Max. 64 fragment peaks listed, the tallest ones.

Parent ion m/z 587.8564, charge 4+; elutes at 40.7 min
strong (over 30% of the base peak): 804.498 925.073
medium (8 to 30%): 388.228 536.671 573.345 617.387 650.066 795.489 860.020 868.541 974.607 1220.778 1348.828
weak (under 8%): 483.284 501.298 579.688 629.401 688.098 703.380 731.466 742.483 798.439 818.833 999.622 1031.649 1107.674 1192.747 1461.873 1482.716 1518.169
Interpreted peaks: 501.298: y5, 629.401: y6 +K, 742.483: y7 +I, 999.622: y10 +SGL, 804.498: y15^2, 536.671: y15^3, 868.541: y16^2 +Q, 925.073: y17^2 +L, 974.607: y18^2 +V, 650.066: y18^3, 1107.674: b10, 795.489: y15-H2O^2, 860.020: y16-NH3^2
Plausible peptides:
1) ASEIVLQPIREISGLIKLPGSK | 45%
2) ASEIVIQPIREISGLIKLPGSK | 45%
The sequence fits with Ile and with Leu.

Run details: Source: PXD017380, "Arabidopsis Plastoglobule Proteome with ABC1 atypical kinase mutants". This sample is of Arabidopsis thaliana origin. The sample: strain: Col-0; time: 2.5 weeks growth; medium: soil, 16 hour photoperiod. The peptides result from digestion with trypsin. The mass spectrometer used for acquisition was Q Exactive.